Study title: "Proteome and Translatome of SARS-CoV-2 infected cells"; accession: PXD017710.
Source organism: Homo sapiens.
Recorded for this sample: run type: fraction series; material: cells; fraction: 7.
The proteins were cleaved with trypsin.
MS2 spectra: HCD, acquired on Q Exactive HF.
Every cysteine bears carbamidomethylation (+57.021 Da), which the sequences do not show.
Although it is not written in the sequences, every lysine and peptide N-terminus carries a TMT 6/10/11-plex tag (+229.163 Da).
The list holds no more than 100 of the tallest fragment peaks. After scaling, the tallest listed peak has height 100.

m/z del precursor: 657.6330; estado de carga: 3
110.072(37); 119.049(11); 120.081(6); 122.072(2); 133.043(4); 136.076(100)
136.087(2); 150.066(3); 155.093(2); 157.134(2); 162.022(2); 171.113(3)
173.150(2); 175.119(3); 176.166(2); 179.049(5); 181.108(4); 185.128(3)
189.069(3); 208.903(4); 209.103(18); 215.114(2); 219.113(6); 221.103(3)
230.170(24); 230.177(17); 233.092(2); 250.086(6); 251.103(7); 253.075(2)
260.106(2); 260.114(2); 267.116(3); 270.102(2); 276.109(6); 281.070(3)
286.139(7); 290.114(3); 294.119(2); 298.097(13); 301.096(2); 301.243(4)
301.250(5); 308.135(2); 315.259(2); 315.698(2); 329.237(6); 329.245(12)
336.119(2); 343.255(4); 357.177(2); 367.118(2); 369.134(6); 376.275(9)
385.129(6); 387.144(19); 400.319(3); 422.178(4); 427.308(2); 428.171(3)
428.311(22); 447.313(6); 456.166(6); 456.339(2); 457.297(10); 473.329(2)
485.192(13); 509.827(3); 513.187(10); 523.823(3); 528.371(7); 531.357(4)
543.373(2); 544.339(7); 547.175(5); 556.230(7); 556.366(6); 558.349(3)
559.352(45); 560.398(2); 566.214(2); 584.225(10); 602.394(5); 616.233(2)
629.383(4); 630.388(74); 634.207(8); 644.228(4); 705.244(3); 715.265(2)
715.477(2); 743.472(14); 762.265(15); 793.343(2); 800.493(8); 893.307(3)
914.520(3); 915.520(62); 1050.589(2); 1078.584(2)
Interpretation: VVMALGDYMGASCHAC - high
Modified residues: only the fixed ones
Molecular formula: C79[13C]4H132N21[15N]O25S4
Backbone bonds with an ion: 15 of 15
Organism: Homo sapiens
Neutral mass: 1969.877 Da
Cleavage: one end was not made by the enzyme
Labelled peaks:
immonium Y	136.076
b4	630.388
b7	915.520
b3	559.352
immonium H	110.072
tag ion	230.170
b2	428.311
y3	387.144
int. HA	209.103
y7	762.265
b5	743.472
int. CH	298.097
b6	800.493
y5	634.207
int. LGD	286.139
b1	329.237
int. SCH	385.129
y2	250.086
y3-H2O	369.134
int. ASCH	456.166
a4	602.394
y1	179.049
y4	547.175
int. HA-CO	181.108
immonium C(cam)	133.043
a1	301.243
a3	531.357
y8	893.307
y6	705.244
int. LG	171.113
a2	400.319
int. AL	185.128
int. MG	189.069
b8	1078.584
int. AL-CO	157.134
int. SCH-H2O	367.118
int. GDY	336.119
a8	1050.589
a5	715.477
int. CH-CO	270.102
int. ALGD	357.177
int. MGA	260.106